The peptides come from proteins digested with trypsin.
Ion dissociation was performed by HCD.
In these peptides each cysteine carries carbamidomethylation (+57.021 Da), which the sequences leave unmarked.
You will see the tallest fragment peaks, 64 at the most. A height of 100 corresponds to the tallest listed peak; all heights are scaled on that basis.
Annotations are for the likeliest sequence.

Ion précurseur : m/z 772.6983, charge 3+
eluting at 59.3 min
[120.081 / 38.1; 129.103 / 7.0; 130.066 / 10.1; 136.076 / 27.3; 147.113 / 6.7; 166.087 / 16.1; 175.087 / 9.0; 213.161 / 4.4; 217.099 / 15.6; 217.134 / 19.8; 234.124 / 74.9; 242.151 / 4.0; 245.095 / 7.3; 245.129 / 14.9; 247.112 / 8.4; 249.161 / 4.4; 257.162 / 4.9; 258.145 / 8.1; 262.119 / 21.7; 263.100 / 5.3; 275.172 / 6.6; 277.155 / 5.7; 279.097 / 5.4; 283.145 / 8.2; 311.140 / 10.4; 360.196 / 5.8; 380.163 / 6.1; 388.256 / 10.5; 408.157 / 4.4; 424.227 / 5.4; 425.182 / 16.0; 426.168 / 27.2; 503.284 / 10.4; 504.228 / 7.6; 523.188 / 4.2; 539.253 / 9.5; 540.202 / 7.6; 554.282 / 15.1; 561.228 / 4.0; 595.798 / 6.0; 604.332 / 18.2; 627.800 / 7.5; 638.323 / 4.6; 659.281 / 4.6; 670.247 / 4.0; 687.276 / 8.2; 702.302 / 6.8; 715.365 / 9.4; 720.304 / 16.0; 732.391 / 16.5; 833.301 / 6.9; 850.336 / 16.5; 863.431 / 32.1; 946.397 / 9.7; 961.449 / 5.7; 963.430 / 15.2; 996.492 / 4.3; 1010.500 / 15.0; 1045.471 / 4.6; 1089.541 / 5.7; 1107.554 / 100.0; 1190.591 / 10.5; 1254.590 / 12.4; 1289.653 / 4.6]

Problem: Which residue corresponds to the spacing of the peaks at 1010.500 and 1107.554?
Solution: The observed gap, 97.054, agrees with the residue mass of proline (P), 97.053.

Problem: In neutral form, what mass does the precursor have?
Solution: 2315.073 Da. Working: subtract the proton mass 1.00728 from the m/z, then multiply by 3.

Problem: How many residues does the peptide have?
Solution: A total of 18 residues.

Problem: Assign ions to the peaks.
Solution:
mz,ion
147.113,y1 +K
275.172,y2 +Q
388.256,y3 +L
503.284,y4 +D
604.332,y5 +T
732.391,y6 +Q
863.431,y7 +M
1010.500,y8 +F
1107.554,y9 +P
554.282,y9^2
1254.590,y10 +M[Oxidation]
627.800,y10^2
262.119,b2 +NF
425.182,b3 +Y
687.276,b5 +DF
850.336,b6 +Y
963.430,b7 +L
129.103,y1-H2O
257.162,y2-H2O
258.145,y2-NH3
715.365,y6-NH3
1089.541,y9-H2O
1190.591,y10-CH4SO
595.798,y10-CH4SO^2
1289.653,y11-CH4SO
245.095,b2-NH3
408.157,b3-NH3
523.188,b4-NH3
670.247,b5-NH3
946.397,b7-NH3
1045.471,b8-NH3
234.124,a2
659.281,a5
213.161,internal-LV
217.134,internal-PF-CO
242.151,internal-LQ
245.129,internal-PF
247.112,internal-VM[Oxidation]
249.161,internal-YL-CO
277.155,internal-YL
279.097,internal-YD
283.145,internal-FY-CO
311.140,internal-FY
360.196,internal-LVM[Oxidation]
424.227,internal-FYL
426.168,internal-FYD
504.228,internal-PFMQ
539.253,internal-DFYL
720.304,internal-PFMQTD
120.081,immonium F
136.076,immonium Y

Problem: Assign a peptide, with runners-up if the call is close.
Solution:
* NFYDFYLVM[Oxidation]PFMQTDLQK: confident, 99%